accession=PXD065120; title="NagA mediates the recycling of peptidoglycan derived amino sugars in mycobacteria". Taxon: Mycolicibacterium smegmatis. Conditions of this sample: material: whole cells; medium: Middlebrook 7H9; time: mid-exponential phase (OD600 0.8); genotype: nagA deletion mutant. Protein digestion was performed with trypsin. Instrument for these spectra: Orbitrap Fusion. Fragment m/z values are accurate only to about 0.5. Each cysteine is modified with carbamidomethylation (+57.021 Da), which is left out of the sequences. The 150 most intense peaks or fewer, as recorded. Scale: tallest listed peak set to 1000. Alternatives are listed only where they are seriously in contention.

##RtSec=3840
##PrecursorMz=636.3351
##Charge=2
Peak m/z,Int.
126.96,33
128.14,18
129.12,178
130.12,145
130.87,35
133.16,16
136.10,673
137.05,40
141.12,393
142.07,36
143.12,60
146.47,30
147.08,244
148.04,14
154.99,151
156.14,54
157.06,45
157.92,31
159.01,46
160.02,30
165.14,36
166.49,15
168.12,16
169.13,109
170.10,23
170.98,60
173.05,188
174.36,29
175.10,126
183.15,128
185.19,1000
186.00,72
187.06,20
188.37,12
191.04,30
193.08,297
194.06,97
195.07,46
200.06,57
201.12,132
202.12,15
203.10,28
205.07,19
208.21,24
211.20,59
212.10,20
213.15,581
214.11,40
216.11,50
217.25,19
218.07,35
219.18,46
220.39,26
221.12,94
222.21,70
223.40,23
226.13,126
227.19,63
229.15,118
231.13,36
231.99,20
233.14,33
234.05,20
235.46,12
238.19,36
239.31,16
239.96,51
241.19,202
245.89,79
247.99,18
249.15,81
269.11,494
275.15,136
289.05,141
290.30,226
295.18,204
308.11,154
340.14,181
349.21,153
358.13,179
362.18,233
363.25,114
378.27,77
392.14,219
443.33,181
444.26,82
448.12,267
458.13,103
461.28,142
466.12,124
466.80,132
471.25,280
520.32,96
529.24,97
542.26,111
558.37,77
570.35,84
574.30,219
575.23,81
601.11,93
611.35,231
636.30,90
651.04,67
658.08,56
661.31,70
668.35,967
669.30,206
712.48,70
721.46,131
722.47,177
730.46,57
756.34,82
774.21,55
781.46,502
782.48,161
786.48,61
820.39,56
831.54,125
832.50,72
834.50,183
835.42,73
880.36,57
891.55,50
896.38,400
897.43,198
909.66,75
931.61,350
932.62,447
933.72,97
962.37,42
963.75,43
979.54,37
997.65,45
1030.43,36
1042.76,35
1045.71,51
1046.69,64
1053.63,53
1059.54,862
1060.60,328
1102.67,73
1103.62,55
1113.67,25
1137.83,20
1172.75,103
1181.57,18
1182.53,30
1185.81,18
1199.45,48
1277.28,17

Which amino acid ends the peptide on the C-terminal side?
It is arginine (R).

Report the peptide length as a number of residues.
The peptide is 11 residues long.

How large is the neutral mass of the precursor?
Neutral mass: 1270.656 Da; formula: (m/z − 1.00728) × 2.

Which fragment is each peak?
Y immonium at 136.10, y1 at 175.10, a2 at 185.19, b2 at 213.15, y3 at 349.21, y4 at 448.12, y5 at 611.35, b6 at 661.31, y6 at 668.35, y6 13C at 669.30, y7 at 781.46, y7 13C at 782.48, y8 at 896.38, y8 13C at 897.43, y9 at 1059.54, y9 13C at 1060.60, y10 at 1172.75

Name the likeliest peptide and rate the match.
{"VLYDLGYVSSR": "99%"}

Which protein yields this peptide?
Leucine--tRNA ligase (leuS, A0R7H5), residues 661 to 671.

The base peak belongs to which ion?
m/z 185.19 = a2; the first 2 residues (VL), charge 1+, minus CO.